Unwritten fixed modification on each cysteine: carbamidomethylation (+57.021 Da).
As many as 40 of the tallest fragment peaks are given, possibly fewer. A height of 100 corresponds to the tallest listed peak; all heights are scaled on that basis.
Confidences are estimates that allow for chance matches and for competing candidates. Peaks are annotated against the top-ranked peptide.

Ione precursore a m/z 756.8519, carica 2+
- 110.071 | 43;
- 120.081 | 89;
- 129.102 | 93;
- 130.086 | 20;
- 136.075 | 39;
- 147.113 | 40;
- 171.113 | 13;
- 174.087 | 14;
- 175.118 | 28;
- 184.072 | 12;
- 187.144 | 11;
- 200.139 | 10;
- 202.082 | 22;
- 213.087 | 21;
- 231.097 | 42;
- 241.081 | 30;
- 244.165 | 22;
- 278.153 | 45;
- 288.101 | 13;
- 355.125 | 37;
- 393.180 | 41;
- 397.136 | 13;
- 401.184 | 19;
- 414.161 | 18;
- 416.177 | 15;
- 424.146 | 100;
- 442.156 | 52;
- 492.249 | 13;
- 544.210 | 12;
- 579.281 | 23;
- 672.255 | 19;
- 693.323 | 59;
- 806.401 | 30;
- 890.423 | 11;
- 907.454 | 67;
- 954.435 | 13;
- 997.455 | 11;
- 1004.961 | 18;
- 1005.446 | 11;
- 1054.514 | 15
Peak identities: [(147.113, "y1 +K"), (278.153, "y2 +M"), (393.180, "y3 +D"), (492.249, "y4 +V"), (579.281, "y5 +S"), (693.323, "y6 +N"), (806.401, "y7 +I"), (907.454, "y8 +T"), (1054.514, "y9 +F"), (129.102, "y1-H2O"), (130.086, "y1-NH3"), (890.423, "y8-NH3"), (241.081, "b2-NH3"), (355.125, "b3-NH3"), (442.156, "b4-NH3"), (174.087, "internal-NS-CO"), (184.072, "internal-NS-H2O"), (202.082, "internal-NS"), (416.177, "internal-NSVD"), (120.081, "imm F")]
Match: QENSFTINSVDMK (0.99)
Calculated monoisotopic mass: 1511.6926 Da
Precursor mass error: -2.2 ppm
Bond coverage: 9 of 12
Precursor neutral mass: 1511.689 Da
Residues the ladder does not order: Q1-S4

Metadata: Organism(s): Homo sapiens. Conditions of this sample: clinical group: rheumatoid arthritis; material: CD4+ T cells; method: LC-MS/MS Q Exactive. Peptide fragmentation: HCD.